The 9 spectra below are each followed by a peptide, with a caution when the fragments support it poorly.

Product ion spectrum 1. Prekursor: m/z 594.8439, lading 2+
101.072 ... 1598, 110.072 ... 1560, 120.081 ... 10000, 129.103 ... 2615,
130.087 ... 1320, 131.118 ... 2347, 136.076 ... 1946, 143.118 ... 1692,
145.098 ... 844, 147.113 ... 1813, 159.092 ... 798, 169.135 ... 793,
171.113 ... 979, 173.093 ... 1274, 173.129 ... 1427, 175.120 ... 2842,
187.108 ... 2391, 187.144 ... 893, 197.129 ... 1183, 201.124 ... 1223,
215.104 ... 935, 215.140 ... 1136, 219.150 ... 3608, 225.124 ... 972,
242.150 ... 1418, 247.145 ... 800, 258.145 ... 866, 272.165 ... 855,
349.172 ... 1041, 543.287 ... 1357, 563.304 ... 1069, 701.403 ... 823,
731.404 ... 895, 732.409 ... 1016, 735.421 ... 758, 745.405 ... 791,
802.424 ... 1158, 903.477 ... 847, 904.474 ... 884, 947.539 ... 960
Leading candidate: LQSLALTLSDK, strong
Precursor error: -2.4 ppm
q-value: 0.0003
Protein: Eukaryotic translation initiation factor 3 subunit C (nip-1, Q7SBD4)
Position in protein: 791-801
Observed mass: 1187.673 Da
Peaks accounted for: {"147.113": "y1 +K", "349.172": "y3 +SD", "563.304": "y5 +TL", "947.539": "y9", "242.150": "b2 +LQ", "129.103": "y1-H2O", "130.087": "y1-NH3", "225.124": "b2-NH3", "101.072": "immonium Q"}

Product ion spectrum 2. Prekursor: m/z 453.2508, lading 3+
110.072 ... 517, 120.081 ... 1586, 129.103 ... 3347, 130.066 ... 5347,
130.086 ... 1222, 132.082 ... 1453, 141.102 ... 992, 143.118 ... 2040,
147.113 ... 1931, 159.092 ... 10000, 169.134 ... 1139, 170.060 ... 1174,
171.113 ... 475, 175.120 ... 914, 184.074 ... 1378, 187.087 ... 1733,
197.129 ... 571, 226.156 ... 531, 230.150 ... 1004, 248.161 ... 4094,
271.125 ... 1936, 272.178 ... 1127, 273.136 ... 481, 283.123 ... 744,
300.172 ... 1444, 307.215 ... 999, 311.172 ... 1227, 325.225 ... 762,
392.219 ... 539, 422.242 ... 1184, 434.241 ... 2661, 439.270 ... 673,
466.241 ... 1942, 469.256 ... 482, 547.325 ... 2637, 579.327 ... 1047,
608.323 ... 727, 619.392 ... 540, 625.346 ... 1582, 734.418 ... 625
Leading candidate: KPVNWWLWTK, very strong
Precursor error: -2.7 ppm
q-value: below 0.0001
Protein: Assembly factor cbp-4 (cbp-4, Q7SDU5)
Position in protein: 5-14
Observed mass: 1356.731 Da
Peaks accounted for: {"147.113": "y1 +K", "248.161": "y2 +T", "434.241": "y3 +W", "547.325": "y4 +L", "226.156": "b2 +KP", "325.225": "b3 +V", "439.270": "b4 +N", "625.346": "b5 +W", "129.103": "y1-H2O", "130.086": "y1-NH3", "230.150": "y2-H2O", "307.215": "b3-H2O", "422.242": "b4-NH3", "608.323": "b5-NH3", "169.134": "int(PV-CO)", "197.129": "int(PV)", "272.178": "int(WL-CO)", "300.172": "int(WL)", "311.172": "int(PVN)", "159.092": "immonium W"}

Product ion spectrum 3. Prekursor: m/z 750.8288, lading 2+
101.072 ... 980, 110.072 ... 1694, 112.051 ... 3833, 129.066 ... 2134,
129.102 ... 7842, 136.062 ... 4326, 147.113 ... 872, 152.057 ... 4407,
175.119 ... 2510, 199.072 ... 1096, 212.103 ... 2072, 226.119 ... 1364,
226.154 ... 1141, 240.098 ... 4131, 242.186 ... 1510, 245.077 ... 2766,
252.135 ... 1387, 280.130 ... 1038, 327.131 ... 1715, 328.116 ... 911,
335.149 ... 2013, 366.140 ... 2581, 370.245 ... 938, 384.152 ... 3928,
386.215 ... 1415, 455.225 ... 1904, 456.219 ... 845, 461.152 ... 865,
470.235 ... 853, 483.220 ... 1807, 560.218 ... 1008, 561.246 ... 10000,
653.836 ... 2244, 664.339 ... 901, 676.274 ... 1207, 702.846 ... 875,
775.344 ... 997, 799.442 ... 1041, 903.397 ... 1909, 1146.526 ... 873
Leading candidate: LKQSSIGEVS(ph)EED, moderate; or LKQSS(ph)IGEVSEED, very weak; or LKQS(ph)SIGEVSEED, very weak
Protein: Transcription initiation factor TFIID subunit 7 (NCU03095, Q7SCZ2)
Position in protein: 551-563
Observed mass: 1499.643 Da
Peaks accounted for (first sequence): {"242.186": "b2 +LK", "370.245": "b3 +Q", "245.077": "y2-H2O", "461.152": "y4-H3PO4", "560.218": "y5-H3PO4", "101.072": "immonium Q"}

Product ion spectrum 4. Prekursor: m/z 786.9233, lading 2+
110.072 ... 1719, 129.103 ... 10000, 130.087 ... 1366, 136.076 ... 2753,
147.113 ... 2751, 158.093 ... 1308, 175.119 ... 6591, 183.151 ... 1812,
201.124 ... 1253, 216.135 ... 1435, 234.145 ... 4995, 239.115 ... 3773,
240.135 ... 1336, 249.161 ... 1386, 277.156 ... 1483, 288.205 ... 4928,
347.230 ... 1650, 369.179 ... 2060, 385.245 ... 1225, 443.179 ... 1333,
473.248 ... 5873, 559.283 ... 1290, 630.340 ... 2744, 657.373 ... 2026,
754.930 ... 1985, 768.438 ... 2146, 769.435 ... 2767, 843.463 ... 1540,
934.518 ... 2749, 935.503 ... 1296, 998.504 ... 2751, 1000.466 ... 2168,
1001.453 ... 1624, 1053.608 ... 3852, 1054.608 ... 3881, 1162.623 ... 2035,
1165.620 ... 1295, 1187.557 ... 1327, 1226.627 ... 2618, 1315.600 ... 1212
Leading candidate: RVVM(ox)QPGVDVEISK, strong
Precursor error: -1.3 ppm
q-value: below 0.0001
Protein: 60S ribosomal protein L9 (NCU02744, Q7SGA6)
Position in protein: 127-140
Observed mass: 1571.832 Da
Peaks accounted for: {"147.113": "y1 +K", "234.145": "y2 +S", "347.230": "y3 +I", "630.340": "b5", "998.504": "b9", "1226.627": "b11 +VE", "129.103": "y1-H2O", "130.087": "y1-NH3", "216.135": "y2-H2O", "934.518": "b9-CH4SO", "1162.623": "b11-CH4SO", "754.930": "precursor-CH4SO++"}

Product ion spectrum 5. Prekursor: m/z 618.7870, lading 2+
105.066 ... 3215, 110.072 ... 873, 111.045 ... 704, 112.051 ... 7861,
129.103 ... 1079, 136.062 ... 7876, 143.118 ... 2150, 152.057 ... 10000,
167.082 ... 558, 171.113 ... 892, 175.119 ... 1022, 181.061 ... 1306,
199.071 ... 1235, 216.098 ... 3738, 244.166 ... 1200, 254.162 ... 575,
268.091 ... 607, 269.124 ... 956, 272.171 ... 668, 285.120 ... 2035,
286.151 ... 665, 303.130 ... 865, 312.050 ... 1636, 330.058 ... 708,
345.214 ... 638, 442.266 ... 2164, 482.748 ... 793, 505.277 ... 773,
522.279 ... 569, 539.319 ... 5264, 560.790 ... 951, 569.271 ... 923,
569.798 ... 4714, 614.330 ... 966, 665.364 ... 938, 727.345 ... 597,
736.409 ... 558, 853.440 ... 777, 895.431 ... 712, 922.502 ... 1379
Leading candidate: SQSVAGS(ph)PPPTK with an M+1 precursor, strong; or ERPADASVS(ph)PK, very weak
Observed mass: 1235.559 Da (M+1 peak)
Peaks accounted for (first sequence): {"345.214": "y3 +PTK", "442.266": "y4 +P", "539.319": "y5 +P", "216.098": "b2 +SQ", "303.130": "b3 +S", "129.103": "y1-H2O", "665.364": "y7-H3PO4", "922.502": "y10-H3PO4", "199.071": "b2-NH3", "285.120": "b3-H2O"}

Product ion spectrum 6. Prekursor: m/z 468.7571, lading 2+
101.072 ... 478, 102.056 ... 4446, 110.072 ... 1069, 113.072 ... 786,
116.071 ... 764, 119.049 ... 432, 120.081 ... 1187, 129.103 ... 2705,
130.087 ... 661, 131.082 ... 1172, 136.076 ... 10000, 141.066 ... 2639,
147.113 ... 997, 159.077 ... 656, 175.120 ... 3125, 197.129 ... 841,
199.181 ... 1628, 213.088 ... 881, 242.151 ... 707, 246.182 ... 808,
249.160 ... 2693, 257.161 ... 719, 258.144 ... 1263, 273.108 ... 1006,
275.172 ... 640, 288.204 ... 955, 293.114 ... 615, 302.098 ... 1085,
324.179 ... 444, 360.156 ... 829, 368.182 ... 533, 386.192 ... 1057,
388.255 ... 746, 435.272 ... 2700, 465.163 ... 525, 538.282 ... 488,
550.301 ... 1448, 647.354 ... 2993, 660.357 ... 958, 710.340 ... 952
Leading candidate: LLGDEYVK, very strong
Precursor error: +3.5 ppm
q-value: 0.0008
Protein: Succinate dehydrogenase assembly factor 3, mitochondrial (acu-17, Q7SF55)
Position in protein: 57-64
Observed mass: 935.500 Da
Peaks accounted for: {"147.113": "y1 +K", "246.182": "y2 +V", "538.282": "y4 +EY", "710.340": "y6 +GD", "129.103": "y1-H2O", "130.087": "y1-NH3", "199.181": "a2", "302.098": "int(GDE)", "465.163": "int(GDEY)", "102.056": "immonium E", "136.076": "immonium Y"}

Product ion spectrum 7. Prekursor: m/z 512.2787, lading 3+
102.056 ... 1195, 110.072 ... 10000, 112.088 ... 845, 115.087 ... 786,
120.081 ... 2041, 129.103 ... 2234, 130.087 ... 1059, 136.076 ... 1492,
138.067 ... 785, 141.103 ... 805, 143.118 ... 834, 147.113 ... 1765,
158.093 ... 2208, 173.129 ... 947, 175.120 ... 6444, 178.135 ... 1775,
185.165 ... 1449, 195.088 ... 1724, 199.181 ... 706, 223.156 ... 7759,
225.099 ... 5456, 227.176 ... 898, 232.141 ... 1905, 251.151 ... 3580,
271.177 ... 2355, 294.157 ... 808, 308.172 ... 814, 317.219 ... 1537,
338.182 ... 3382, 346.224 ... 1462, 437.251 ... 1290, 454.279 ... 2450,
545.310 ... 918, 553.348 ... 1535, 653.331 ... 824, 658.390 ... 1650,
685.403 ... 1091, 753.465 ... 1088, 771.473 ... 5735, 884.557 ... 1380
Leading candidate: SHLVTDESLVHGLK, very strong
Precursor error: -0.5 ppm
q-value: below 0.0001
Protein: asparaginase (NCU03768, V5ILF4)
Position in protein: 573-586
Observed mass: 1533.814 Da
Peaks accounted for: {"147.113": "y1 +K", "317.219": "y3 +GL", "454.279": "y4 +H", "553.348": "y5 +V", "753.465": "y7 +SL", "225.099": "b2 +SH", "338.182": "b3 +L", "437.251": "b4 +V", "653.331": "b6 +TD", "129.103": "y1-H2O", "130.087": "y1-NH3", "294.157": "int(VHG)", "308.172": "int(HGL)", "102.056": "immonium E", "110.072": "immonium H"}

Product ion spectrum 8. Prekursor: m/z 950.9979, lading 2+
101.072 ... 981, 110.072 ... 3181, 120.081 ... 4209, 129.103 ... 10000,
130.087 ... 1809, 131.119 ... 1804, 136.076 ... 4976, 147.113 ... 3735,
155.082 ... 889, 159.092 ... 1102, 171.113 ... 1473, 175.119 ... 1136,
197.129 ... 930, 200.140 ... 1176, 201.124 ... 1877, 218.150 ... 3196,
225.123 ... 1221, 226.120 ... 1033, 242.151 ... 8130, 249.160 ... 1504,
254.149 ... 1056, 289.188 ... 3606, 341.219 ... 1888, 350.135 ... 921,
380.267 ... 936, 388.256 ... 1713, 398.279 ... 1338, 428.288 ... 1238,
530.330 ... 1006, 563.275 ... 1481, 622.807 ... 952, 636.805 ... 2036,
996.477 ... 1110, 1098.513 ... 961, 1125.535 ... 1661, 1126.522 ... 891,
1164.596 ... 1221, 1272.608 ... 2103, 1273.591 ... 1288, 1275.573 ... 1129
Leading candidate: LQVTASHGMAEFVAAVAAK, very strong
Precursor error: -3.4 ppm
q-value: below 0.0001
Protein: Mitochondrial ribosomal protein subunit S4 (NCU10311, A7UXE7)
Position in protein: 502-520
Observed mass: 1899.981 Da
Peaks accounted for: {"147.113": "y1 +K", "218.150": "y2 +A", "289.188": "y3 +A", "388.256": "y4 +V", "530.330": "y6 +AA", "1164.596": "y12", "242.151": "b2 +LQ", "341.219": "b3 +V", "1125.535": "b11", "563.275": "b11++", "1272.608": "b12 +F", "636.805": "b12++", "129.103": "y1-H2O", "130.087": "y1-NH3", "200.140": "y2-H2O", "201.124": "y2-NH3", "225.123": "b2-NH3", "171.113": "int(VA)", "101.072": "immonium Q", "110.072": "immonium H", "120.081": "immonium F"}

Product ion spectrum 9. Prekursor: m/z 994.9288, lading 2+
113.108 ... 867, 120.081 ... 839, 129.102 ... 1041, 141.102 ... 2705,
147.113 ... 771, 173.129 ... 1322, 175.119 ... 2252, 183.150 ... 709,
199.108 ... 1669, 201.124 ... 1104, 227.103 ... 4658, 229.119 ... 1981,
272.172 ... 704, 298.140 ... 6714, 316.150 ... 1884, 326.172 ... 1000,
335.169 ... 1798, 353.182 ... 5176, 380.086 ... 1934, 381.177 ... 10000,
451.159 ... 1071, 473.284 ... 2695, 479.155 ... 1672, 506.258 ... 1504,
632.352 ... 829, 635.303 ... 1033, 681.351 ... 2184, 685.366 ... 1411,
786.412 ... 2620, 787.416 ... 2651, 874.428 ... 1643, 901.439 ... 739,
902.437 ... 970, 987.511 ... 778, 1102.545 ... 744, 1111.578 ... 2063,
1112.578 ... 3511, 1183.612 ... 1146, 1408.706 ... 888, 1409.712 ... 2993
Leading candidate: LDSINDMDLGS(ph)IEGNTSK, strong
Precursor error: -0.8 ppm
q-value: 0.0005
Protein: Rhodopsin domain-containing protein (NCU04106, V5INC6)
Position in protein: 313-330
Observed mass: 1987.843 Da
Peaks accounted for: {"147.113": "y1 +K", "506.258": "y5", "635.303": "y6 +E", "229.119": "b2 +LD", "316.150": "b3 +S", "129.102": "y1-H2O", "874.428": "y9-H3PO4", "987.511": "y10-H3PO4", "1102.545": "y11-H3PO4", "298.140": "b3-H2O", "201.124": "a2"}

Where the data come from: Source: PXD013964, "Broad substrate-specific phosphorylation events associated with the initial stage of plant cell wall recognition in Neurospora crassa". Sampled organism(s): Neurospora crassa. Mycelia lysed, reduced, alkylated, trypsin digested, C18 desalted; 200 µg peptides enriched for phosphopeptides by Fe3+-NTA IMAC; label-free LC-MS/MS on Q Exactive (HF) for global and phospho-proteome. Digestion of the proteins employed trypsin.